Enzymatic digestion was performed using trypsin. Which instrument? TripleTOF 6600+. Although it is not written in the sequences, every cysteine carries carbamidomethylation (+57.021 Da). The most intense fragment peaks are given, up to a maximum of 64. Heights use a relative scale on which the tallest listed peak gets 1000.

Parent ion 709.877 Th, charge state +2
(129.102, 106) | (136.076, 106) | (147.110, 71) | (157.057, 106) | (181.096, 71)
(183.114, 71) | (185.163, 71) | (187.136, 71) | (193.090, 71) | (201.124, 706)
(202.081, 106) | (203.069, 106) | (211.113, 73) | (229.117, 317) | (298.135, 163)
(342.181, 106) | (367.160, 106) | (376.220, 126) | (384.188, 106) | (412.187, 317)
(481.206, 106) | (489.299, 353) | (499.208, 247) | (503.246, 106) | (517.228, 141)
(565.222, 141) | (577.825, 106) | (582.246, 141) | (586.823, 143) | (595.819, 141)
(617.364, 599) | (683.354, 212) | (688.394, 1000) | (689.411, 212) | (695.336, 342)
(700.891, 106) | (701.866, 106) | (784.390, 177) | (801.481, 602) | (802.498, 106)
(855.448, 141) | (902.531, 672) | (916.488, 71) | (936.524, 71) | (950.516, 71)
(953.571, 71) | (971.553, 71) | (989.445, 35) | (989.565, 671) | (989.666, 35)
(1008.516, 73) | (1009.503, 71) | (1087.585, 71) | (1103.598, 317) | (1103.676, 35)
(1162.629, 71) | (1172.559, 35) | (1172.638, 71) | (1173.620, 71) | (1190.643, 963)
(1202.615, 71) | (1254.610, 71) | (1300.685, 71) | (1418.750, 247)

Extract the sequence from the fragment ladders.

The precursor sits at m/z 709.877 with charge 2+, so the neutral mass is 1417.739 Da.

y ions: C-terminus first, starting mass water plus a proton (19.018):
y1 147.110: +128.092 = K
y3 376.220: +229.110 = a mass that would fit Q + T
y4 489.299: +113.079 = L/I
y5 617.364: +128.065 = Q
y6 688.394: +71.030 = A
y7 801.481: +113.087 = L/I
y8 902.531: +101.050 = T
y9 989.565: +87.034 = S
y10 1103.598: +114.033 = N
y11 1190.643: +87.045 = S
Gap from the last y ion to MH+: 228.10 = a mass that would fit D + L/I, or E + V, or M + P, or N + N

Reading from the N-terminal end, the b series starts at a proton (1.007):
b2 229.117: +228.110 = a mass that would fit D + L/I, or E + V, or M + P
b ion 517.228: +288.111 = a mass that would fit C(+57.02) + K

The steps fix <gap 228.110>SNSTLAQL<gap 229.110>K, where a mass stands for residues that they leave open. Each L may be isoleucine.

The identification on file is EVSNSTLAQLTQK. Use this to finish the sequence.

228.110 Da is EV, whose residues add up to 228.111.
229.110 Da is TQ, whose residues add up to 229.106.
Its calculated mass is 1417.741 Da, and the precursor gives 1417.739.

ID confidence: confident, 99%
Peaks accounted for: y(1)-H2O 129.102, y(1) 147.110, a(2) 201.124, internal SN 202.081, b(2) 229.117, b(3)-H2O 298.135, y(3) 376.220, b(4)-H2O 412.187, y(4) 489.299, b(5)-H2O 499.208, b(5) 517.228, y(11)-H2O 2+ 586.823, y(11) 2+ 595.819, y(5) 617.364, y(6) 688.394, b(8)-H2O 784.390, y(7) 801.481, y(8) 902.531, y(9)-H2O 971.553, y(9) 989.565, y(10) 1103.598, y(11)-H2O 1172.638, y(11)-NH3 1173.620, y(11) 1190.643, b(12)-H2O 1254.610, precursor 1418.750